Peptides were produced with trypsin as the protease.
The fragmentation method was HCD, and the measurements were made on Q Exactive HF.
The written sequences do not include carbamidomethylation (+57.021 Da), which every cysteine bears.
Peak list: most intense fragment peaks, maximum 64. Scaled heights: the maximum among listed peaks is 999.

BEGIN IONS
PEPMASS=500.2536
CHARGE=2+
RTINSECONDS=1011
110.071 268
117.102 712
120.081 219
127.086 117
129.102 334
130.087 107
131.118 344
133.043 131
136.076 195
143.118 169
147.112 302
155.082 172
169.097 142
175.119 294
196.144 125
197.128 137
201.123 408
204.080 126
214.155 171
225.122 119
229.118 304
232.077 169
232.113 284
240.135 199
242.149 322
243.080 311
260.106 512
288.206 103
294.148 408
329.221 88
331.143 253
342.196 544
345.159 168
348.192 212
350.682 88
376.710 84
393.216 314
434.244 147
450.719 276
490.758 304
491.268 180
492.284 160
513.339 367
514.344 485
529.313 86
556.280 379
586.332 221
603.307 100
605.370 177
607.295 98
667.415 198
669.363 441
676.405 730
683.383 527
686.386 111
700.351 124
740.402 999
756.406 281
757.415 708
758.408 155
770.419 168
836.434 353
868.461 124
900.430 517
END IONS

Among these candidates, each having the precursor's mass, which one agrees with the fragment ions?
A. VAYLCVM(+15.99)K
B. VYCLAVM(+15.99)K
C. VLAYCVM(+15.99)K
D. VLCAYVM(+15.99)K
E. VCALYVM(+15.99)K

E, peptide VCALYVM(+15.99)K. For the b and y ions, the match counts are 6 for A, 6 for B, 6 for C, 7 for D and 11 for E.

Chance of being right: 99%
Matched peaks: {"129.102": "y1-H2O", "130.087": "y1-NH3", "133.043": "imm. C(cam)", "136.076": "imm. Y", "147.112": "y1", "232.113": "a2", "260.106": "b2", "294.148": "y2", "331.143": "b3", "345.159": "internal CAL", "348.192": "internal ALY", "393.216": "y3", "450.719": "y7 2+", "492.284": "y4-CH4SO", "556.280": "y4", "607.295": "b5", "669.363": "y5", "676.405": "y6-CH4SO", "740.402": "y6", "836.434": "y7-CH4SO", "900.430": "y7"}
Likely co-fragmented peptide: DLSPGSAPVR (2+, m/z 499.77): y1 175.119, b2 229.118, y5 529.313, y6 586.332, y7 683.383, y8 770.419